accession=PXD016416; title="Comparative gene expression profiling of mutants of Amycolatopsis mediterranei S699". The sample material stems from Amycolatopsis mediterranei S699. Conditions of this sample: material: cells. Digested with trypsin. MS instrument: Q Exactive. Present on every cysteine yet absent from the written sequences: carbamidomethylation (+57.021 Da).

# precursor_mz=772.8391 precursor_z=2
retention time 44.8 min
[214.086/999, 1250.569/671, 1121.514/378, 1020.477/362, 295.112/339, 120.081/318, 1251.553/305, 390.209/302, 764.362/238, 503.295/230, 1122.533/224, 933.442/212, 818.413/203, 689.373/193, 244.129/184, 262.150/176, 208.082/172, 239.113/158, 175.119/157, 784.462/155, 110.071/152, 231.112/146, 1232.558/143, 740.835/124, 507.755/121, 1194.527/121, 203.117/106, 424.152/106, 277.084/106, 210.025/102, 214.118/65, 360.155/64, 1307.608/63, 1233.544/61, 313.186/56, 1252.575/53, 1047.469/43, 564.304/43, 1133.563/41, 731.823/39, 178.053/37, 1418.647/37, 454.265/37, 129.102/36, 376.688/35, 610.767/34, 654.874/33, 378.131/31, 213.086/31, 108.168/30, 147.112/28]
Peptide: FM(+15.99)ETSDEWIQSR, near certain, 99%
PTMs: oxidation on M2
Molecular formula: C66H97N17O24S
Calculated mass: 1543.6613 Da
Cleavages seen: 10 of 11
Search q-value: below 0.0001
From protein: Beta-ketoacyl-[acyl-carrier-protein] synthase III (fabH, A0A9R0NU14)
Protein positions: 38-49
Organism: Amycolatopsis mediterranei
Order not fixed by the main ion series: F1-M2
Labelled peaks: y1 (175.119), y2 (262.150), y3 (390.209), y4 (503.295), y5 (689.373), y6 (818.413), y7 (933.442), y8 (1020.477), y9 (1121.514), y10 (1250.569), b2 (295.112), b3 (424.152), y10-H2O (1232.558), y10-NH3 (1233.544), b2-CH4SO (231.112), b3-CH4SO (360.155), prec-CH4SO++ (740.835), internal M(+15.99)E (277.084), internal M(+15.99)ET (378.131), immonium F (120.081)